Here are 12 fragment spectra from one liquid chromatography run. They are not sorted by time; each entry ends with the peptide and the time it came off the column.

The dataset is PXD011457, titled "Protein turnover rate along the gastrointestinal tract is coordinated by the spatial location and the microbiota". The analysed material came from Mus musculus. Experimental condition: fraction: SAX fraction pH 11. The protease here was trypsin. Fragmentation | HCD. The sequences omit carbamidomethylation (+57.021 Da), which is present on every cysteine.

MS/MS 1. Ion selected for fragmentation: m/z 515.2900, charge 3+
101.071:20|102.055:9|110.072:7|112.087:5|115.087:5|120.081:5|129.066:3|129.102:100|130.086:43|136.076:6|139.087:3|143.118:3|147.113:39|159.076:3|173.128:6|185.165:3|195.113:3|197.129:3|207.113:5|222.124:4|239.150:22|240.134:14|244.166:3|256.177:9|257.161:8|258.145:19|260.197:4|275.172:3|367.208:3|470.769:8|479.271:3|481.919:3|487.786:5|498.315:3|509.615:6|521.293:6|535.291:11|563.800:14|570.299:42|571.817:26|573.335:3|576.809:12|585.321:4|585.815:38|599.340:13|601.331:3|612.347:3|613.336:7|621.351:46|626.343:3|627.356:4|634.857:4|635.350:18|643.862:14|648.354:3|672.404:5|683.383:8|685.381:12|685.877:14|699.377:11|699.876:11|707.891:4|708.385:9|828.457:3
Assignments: imm. Q 101.071, imm. E 102.055, imm. R-NH3 112.087, b2-NH3++ 120.081, y1-H2O 129.102, y1-NH3 130.086, y1 147.113, b2-NH3 239.150, b2 256.177, y2-H2O 257.161, y2-NH3 258.145, y2 275.172, b3-NH3 367.208, b8++ 470.769, y8-NH3++ 479.271, y8++ 487.786, prec-NH3+++ 509.615, b9++ 535.291, b5 570.299, y10-H2O++ 571.817, b10-H2O++ 576.809, b10++ 585.815, b11-H2O++ 626.343, b11++ 635.350, b6 683.383, b12++ 699.377, b12++ 13C 699.876
Leading candidate: VRQADITRETVQK (high)
tR = 19.9 min

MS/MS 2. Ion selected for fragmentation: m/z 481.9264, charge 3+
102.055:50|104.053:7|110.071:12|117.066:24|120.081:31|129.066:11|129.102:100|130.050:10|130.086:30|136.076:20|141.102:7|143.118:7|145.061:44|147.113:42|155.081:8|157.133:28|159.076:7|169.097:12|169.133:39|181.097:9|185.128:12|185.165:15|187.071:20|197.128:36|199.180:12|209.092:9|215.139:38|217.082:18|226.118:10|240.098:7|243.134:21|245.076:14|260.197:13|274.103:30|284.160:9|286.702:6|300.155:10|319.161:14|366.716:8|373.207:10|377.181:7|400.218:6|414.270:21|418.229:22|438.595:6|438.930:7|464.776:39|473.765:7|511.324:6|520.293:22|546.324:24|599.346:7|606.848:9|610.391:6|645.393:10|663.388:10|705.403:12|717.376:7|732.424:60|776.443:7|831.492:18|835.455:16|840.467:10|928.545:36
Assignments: imm. E 102.055, a2 117.066, y1-H2O 129.102, y1-NH3 130.086, b2 145.061, y1 147.113, b3 274.103, int. PVS 284.160, int. GEI 300.155, y3 319.161, y7++ 366.716, y4-H2O 400.218, int. VSVK 414.270, y4 418.229, y9++ 464.776, int. PVSVK 511.324, y10-H2O++ 520.293, y5 546.324, int. PVSVKV 610.391, y6 645.393, y7 732.424, y8 831.492, y9 928.545
Leading candidate: SGEIEPVSVKVGDK (high)
tR = 44.8 min

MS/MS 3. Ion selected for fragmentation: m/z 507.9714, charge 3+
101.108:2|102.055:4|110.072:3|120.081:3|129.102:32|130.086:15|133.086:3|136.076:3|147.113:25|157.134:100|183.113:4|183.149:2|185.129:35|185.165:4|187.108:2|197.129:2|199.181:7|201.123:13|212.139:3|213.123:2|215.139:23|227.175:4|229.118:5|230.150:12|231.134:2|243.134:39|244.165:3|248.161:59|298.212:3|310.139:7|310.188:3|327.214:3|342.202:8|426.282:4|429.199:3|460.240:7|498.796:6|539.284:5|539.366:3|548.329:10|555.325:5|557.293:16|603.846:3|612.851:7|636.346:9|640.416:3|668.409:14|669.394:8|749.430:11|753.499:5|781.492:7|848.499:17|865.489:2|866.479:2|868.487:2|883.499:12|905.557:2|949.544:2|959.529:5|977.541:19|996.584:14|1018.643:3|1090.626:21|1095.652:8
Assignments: imm. K 101.108, imm. E 102.055, y1-H2O 129.102, y1-NH3 130.086, y1 147.113, a2 157.134, b2 185.129, int. LL-CO 199.181, int. EV-CO 201.123, int. LE-CO 215.139, int. LL 227.175, int. EV 229.118, y2-H2O 230.150, y2-NH3 231.134, int. LE 243.134, y2 248.161, b3 298.212, int. PPD 310.139, int. LGR 327.214, int. LEV 342.202, int. VLGR 426.282, y4 460.240, y9++ 498.796, y5-H2O 539.284, y10++ 548.329, y5 557.293, y11-H2O++ 603.846, y11++ 612.851, y12++ 669.394, y8-H2O 865.489, y8-NH3 866.479, y8 883.499, y9 996.584, y10 1095.652
Leading candidate: ALLEVLGRLPPDTK (high)
tR = 94.4 min

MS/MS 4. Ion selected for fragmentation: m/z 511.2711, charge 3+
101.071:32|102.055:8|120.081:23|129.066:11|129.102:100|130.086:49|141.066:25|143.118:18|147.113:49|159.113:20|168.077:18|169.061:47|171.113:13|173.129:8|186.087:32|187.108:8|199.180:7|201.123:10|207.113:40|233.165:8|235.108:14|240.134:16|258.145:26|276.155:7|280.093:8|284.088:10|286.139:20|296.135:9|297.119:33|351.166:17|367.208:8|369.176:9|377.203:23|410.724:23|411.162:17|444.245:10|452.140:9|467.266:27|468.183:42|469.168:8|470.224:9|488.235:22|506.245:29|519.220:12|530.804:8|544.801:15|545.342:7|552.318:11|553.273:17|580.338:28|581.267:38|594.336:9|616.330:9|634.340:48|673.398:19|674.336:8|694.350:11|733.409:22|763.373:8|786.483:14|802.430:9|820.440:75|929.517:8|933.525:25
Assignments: a1 101.071, imm. E 102.055, y1-H2O 129.102, y1-NH3 130.086, int. GL-CO 143.118, y1 147.113, int. SV-CO 159.113, b2-H2O 168.077, b2-NH3 169.061, int. GL 171.113, int. LS-CO 173.129, b2 186.087, int. SV 187.108, int. LS 201.123, y2-H2O 258.145, y2 276.155, int. DGL 286.139, b3-H2O 296.135, b3-NH3 297.119, y6++ 367.208, y3 377.203, y7++ 410.724, b4-H2O 411.162, int. SVKE 444.245, y8++ 467.266, b5-H2O 468.183, b5-NH3 469.168, y4-H2O 488.235, y4 506.245, y10++ 552.318, b6-H2O 581.267, y5-H2O 616.330, y5 634.340, b7-H2O 694.350, y6 733.409, y7-H2O 802.430, y7 820.440, y8 933.525
Leading candidate: QGQDGLLSVKETEK (high)
tR = 38.7 min

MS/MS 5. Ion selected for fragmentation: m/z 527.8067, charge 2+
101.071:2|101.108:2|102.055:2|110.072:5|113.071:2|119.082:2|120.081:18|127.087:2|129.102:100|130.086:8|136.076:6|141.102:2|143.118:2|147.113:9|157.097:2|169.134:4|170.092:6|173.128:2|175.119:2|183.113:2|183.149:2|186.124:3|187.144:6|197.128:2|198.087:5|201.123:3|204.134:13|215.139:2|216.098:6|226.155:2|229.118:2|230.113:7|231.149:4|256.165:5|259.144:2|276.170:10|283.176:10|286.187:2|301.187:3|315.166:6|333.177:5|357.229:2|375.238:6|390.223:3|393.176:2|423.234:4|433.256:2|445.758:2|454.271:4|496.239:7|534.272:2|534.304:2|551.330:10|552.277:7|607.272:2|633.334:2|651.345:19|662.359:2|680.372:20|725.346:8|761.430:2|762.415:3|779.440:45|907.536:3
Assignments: imm. K 101.108, imm. E 102.055, imm. F 120.081, y1-H2O 129.102, y1-NH3 130.086, y1 147.113, b2-NH3 259.144, b2 276.170, y2-NH3 286.187, b3-H2O 357.229, b3 375.238, y6++ 390.223, y3-NH3 433.256, y7-NH3++ 445.758, y7++ 454.271, y4-NH3 534.304, y4 551.330, y5-H2O 662.359, y5 680.372, y6-H2O 761.430, y6-NH3 762.415, y6 779.440, y7 907.536
Leading candidate: FKVETFRK (high)
Probably co-isolated: GGTLTQYEGK (2+, m/z 527.26): y2 204.134, b3 216.098, y3 333.177, y4 496.239, y6 725.346
tR = 25.9 min

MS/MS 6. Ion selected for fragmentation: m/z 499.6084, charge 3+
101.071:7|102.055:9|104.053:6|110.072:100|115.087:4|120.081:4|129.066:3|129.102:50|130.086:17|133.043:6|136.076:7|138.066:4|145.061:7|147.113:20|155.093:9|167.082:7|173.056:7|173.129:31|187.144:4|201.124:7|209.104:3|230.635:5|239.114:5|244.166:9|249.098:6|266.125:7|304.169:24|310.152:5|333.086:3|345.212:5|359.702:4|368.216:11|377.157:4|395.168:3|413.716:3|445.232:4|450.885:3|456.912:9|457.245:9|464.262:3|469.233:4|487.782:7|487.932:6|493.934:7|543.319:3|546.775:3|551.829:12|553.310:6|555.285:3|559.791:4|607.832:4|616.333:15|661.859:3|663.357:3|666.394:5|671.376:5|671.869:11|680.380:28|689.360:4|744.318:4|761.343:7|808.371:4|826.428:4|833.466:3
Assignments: imm. Q 101.071, imm. E 102.055, imm. M 104.053, imm. H 110.072, y1-H2O 129.102, y1-NH3 130.086, y1 147.113, b2-NH3 249.098, b2 266.125, b3-H2O 377.157, b3 395.168, prec-NH3+++ 493.934, y9-NH3++ 543.319, b9-NH3++ 546.775, y9++ 551.829, b9++ 555.285, y10-NH3++ 607.832, y11-H2O++ 671.376, y11-NH3++ 671.869, y11++ 680.380, y7 833.466
Leading candidate: HQEIRAMRSQLK (high)
tR = 21.8 min

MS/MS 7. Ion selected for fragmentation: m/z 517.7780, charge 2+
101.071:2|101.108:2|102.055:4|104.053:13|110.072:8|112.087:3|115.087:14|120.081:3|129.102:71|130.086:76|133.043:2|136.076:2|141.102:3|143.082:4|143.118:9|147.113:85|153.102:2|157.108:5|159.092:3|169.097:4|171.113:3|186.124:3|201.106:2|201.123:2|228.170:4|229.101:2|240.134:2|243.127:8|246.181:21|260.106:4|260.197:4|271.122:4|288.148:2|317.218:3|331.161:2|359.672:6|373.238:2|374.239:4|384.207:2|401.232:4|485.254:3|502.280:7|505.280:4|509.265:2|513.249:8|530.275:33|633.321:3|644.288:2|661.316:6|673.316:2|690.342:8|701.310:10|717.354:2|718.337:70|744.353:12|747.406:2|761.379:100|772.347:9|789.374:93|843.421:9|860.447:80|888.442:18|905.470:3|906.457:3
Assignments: imm. K 101.108, imm. E 102.055, imm. M 104.053, imm. R-NH3 112.087, y1-H2O 129.102, y1-NH3 130.086, int. AV-CO 143.118, y1 147.113, int. AV 171.113, y2-H2O 228.170, y2 246.181, int. MGA 260.106, b2-NH3 271.122, b2 288.148, y3 317.218, b5++ 331.161, b6++ 359.672, a3 373.238, y4 374.239, b3-NH3 384.207, b3 401.232, a4 502.280, y5 505.280, prec-NH3++ 509.265, b4-NH3 513.249, b4 530.275, a5 633.321, b5-NH3 644.288, b5 661.316, a6 690.342, b6-NH3 701.310, b6 718.337, y7 747.406, a7 761.379, b7-NH3 772.347, b7 789.374, a8 860.447, b8 888.442
Leading candidate: RMLEMGAVK (high)
tR = 32.4 min

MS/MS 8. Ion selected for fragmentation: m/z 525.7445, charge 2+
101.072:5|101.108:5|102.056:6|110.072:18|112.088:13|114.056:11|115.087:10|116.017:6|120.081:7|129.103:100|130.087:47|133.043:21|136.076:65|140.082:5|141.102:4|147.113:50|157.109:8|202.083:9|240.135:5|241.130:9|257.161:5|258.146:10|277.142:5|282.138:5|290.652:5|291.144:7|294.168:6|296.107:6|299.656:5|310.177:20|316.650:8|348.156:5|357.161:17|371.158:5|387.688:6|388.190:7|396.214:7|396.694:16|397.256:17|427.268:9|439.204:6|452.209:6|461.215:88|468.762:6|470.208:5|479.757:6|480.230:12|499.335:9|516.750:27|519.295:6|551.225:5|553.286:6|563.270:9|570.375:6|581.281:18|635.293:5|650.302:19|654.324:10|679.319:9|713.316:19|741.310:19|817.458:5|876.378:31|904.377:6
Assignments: imm. K 101.108, imm. E 102.056, imm. H 110.072, imm. R-NH3 112.088, y1-H2O 129.103, y1-NH3 130.087, imm. C(cam) 133.043, imm. Y 136.076, y1 147.113, b2-NH3 277.142, b5-H2O++ 282.138, b5++ 291.144, b2 294.168, y2 310.177, b6++ 371.158, y3 470.208, b4 480.230, a5 553.286, b5-H2O 563.270, b5 581.281, a6 713.316, b6 741.310, a7 876.378, b7 904.377
Leading candidate: RHGETCYK (high)
tR = 4.5 min

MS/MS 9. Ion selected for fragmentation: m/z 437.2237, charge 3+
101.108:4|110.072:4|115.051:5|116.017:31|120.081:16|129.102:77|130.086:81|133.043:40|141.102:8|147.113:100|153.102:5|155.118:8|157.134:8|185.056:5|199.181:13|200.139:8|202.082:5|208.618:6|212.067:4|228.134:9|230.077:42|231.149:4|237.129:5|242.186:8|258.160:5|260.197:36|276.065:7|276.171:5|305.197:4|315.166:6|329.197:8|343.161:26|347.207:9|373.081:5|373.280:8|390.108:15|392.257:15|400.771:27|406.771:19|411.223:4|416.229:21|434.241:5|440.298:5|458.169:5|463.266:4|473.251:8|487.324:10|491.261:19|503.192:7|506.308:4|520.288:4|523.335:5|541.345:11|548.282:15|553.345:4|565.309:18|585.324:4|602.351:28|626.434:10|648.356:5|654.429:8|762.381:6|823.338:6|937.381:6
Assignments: a1 101.108, int. GG 115.051, imm. F 120.081, y1-H2O 129.102, y1-NH3 130.086, imm. C(cam) 133.043, y1 147.113, int. NL-CO 200.139, int. SGG 202.082, b4-H2O++ 208.618, int. NL 228.134, int. DN 230.077, b5-H2O++ 237.129, y2-H2O 242.186, b2-H2O 258.160, y2 260.197, int. CD 276.065, b2 276.171, b3-H2O 329.197, int. DNL 343.161, b3 347.207, y3 373.280, int. CDN 390.108, b4-H2O 416.229, b4 434.241, a5 463.266, b5-H2O 473.251, y4 487.324, b5 491.261, int. CDNL 503.192, a6 520.288, b6 548.282, y5-NH3 585.324, y5 602.351, y6 762.381, b8 823.338, b9 937.381
Leading candidate: KFASGGCDNLIK (high)
tR = 34.1 min

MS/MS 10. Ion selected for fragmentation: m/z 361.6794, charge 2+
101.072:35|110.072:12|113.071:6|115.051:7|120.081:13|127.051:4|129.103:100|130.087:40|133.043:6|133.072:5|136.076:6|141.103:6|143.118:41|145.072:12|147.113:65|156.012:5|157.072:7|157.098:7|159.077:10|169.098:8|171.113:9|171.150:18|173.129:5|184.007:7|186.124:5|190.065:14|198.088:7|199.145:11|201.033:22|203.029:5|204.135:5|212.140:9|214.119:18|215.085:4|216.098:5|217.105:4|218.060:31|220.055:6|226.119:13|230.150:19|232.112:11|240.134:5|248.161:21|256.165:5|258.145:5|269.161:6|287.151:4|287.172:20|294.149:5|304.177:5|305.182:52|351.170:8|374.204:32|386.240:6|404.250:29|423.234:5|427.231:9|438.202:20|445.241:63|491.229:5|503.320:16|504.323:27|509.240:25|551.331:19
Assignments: b2 115.051, y1-H2O 129.103, y1-NH3 130.087, y1 147.113, a3 186.124, b3 214.119, y2-CH4SO 230.150, y3-CH4SO 287.172, y2 294.149, y3 351.170, y4-CH4SO 374.204, y4 438.202, y5-CH4SO 445.241, y5-H2O 491.229, y5 509.240
Leading candidate: GGVASGM[+15.9949]K (high)
tR = 7.5 min

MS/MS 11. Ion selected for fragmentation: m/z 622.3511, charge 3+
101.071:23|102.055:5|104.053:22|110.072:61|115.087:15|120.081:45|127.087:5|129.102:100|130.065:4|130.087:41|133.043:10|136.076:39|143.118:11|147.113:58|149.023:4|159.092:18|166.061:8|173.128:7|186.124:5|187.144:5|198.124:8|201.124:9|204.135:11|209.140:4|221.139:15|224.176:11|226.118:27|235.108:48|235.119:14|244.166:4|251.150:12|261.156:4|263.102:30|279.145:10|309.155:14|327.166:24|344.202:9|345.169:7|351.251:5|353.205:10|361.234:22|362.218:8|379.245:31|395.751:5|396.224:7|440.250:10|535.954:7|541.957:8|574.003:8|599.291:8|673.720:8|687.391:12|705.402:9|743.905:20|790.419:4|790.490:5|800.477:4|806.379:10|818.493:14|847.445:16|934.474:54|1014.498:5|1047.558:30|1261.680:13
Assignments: imm. Q 101.071, imm. E 102.055, imm. H 110.072, y1-H2O 129.102, y1-NH3 130.087, y1 147.113, imm. W 159.092, int. IS-CO 173.128, int. PQ-CO 198.124, int. IS 201.124, b2-H2O 224.176, int. PQ 226.118, int. HP 235.119, int. IH 251.150, int. PQT-H2O 309.155, int. PQT 327.166, b6-H2O++ 344.202, a3 351.251, b6++ 353.205, b3-H2O 361.234, b3-NH3 362.218, b3 379.245, int. PQTI 440.250, y14+++ 541.957, b6-H2O 687.391, b6 705.402, y13++ 743.905, y6 790.419, a7 790.490, b7-H2O 800.477, b7 818.493, y7 847.445, y8 934.474, y9 1047.558, y11 1261.680
Leading candidate: KIHPQTIISGWREATK (high)
tR = 79.3 min

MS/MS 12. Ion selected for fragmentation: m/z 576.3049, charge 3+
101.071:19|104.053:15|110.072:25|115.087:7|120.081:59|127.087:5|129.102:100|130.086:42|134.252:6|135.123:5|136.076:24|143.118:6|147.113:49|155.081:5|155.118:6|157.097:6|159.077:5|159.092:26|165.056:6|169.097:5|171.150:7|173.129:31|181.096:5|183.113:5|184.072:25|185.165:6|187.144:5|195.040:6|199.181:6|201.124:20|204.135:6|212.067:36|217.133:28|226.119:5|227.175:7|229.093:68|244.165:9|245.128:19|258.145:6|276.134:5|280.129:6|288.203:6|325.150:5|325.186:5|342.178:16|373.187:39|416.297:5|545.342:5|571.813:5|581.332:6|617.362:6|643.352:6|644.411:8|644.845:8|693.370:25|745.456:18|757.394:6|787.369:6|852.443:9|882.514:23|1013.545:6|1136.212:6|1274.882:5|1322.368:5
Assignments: imm. Q 101.071, imm. M 104.053, imm. H 110.072, imm. F 120.081, y1-H2O 129.102, y1-NH3 130.086, y1 147.113, int. TV-CO 173.129, int. TV-H2O 183.113, int. TV 201.124, b2-NH3 212.067, int. PF-CO 217.133, b2 229.093, int. PF 245.128, int. FQ 276.134, b3-NH3 325.150, int. NIP 325.186, b3 342.178, int. PFQ 373.187, y3 416.297, y4 545.342, y5 644.411, y10++ 644.845, y11++ 693.370, y6 745.456, y7 882.514, y8 1013.545
Leading candidate: NNIPFQMHTVELRK (high)
tR = 71.2 min